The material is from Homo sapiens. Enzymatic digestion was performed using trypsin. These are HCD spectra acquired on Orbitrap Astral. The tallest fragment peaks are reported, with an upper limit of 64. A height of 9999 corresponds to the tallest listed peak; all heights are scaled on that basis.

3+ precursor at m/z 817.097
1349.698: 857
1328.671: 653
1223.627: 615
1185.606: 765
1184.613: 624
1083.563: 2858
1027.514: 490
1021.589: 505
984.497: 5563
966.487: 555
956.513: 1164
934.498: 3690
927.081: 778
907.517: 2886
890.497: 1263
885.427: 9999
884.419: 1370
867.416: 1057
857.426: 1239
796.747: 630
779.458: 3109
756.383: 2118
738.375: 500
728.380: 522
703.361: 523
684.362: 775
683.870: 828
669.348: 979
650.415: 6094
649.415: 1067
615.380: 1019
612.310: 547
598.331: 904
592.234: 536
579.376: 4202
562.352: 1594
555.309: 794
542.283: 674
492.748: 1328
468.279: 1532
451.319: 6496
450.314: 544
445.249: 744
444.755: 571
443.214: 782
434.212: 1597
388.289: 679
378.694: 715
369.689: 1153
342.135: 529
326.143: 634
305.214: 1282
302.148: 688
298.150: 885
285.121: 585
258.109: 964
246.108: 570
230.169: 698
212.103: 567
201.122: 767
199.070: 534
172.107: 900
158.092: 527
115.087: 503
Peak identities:
internal VT: 201.12
internal TGS: 246.11
internal QE: 258.11
internal SGR(+0.98): 302.15
intact tag: 305.21
y1: 451.32
b1: 468.28
b2: 555.31
y2-NH3: 562.35
y2: 579.38
y3: 650.42
b3: 669.35
y10++: 683.87
b4-H2O: 738.38
b4: 756.38
y4: 779.46
a5: 857.43
b5-H2O: 867.42
b5: 885.43
y5-NH3: 890.50
y5: 907.52
b6-H2O: 966.49
b6: 984.50
b7: 1083.56
b8: 1184.61
b8 isotope: 1185.61
b9-H2O: 1223.63
b10: 1328.67
y10-NH3: 1349.70
Best candidate: (+304.21)-YSNSEVVTGSGR(+0.98)QEAQK(+304.21)
Reliability: probable
Molecular formula: C91[13C]14H171N25[15N]4O37
Calculated monoisotopic mass: 2448.2742 Da
Share of listed intensity explained: 67%
Cleavages seen: 14 of 16
Measured neutral mass: 2448.269 Da